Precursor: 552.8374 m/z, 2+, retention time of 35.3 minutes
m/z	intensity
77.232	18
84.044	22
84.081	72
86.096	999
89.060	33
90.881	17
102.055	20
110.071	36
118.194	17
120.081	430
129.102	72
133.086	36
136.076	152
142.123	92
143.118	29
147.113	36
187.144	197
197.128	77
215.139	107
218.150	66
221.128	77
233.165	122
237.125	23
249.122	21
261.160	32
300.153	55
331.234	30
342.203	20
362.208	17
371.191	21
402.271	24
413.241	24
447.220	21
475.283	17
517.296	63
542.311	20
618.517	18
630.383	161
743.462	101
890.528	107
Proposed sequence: ITFIIDALAK - 0.99
Modifications: none | Molecular formula: C53H89N11O14 | Error: +1.1 ppm | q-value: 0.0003 | Protein: Trigger factor (tig, P56420) | Protein positions: 361-370 | Organism: Helicobacter pylori | Measured neutral mass: 1103.660 Da
Interpreted peaks: 86.096 = imm L/I, 120.081 = imm F, 187.144 = a2, 630.383 = y6, 233.165 = internal FI-28, 890.528 = y8, 215.139 = b2, 743.462 = y7, 197.128 = b2-18, 221.128 = internal TF-28, 129.102 = y1-18, 84.081 = imm K-17, 218.150 = y2, 517.296 = y5, 300.153 = internal IDA, 147.113 = y1, 261.160 = internal FI, 331.234 = y3, 402.271 = y4, 413.241 = internal IIDA, 371.191 = internal DALA, 249.122 = internal TF, 342.203 = internal IID, 362.208 = b3

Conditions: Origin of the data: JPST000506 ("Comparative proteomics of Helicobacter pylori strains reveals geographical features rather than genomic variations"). The sample: organism: Helicobacter pylori. Proteins were subjected to digestion with trypsin.